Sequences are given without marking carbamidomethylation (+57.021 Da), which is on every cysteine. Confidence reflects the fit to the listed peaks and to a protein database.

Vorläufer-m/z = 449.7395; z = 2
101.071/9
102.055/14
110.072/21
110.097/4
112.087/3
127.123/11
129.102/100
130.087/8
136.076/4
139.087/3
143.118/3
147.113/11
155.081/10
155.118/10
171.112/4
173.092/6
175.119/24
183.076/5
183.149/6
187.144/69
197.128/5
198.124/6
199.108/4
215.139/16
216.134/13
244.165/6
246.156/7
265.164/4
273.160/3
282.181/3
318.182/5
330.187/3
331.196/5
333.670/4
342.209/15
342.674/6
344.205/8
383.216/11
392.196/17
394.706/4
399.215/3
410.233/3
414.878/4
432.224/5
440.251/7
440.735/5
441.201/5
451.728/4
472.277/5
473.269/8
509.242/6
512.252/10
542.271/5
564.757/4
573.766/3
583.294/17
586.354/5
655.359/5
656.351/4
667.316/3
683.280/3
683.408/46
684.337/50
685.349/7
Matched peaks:
187.144	a2
684.337	y6
175.119	y1
110.072	immonium H
583.294	y5
215.139	b2
102.055	immonium E
383.216	y3
512.252	y4
246.156	y2
342.674	y6++
440.735	prec-H2O++
197.128	b2-H2O
333.670	y6-H2O++
112.087	immonium R-NH3
399.215	y7++
667.316	y6-NH3
Best hit: TLTAEHAR, probability 99%
Theoretical neutral mass: 897.4668 Da
Precursor error: -2.6 ppm
Bond coverage: 7 of 7
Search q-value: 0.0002
Protein match: DENN domain-containing protein 11 (Dennd11, Q3UHG7)
Precursor neutral mass: 897.464 Da
Order not fixed by the main ion series: none

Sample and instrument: Taxon: Mus musculus. Experimental condition: genotype: wild type; material: forebrain; extract: integral membrane fraction (carbonate-extracted); time: adult. Digestion: trypsin.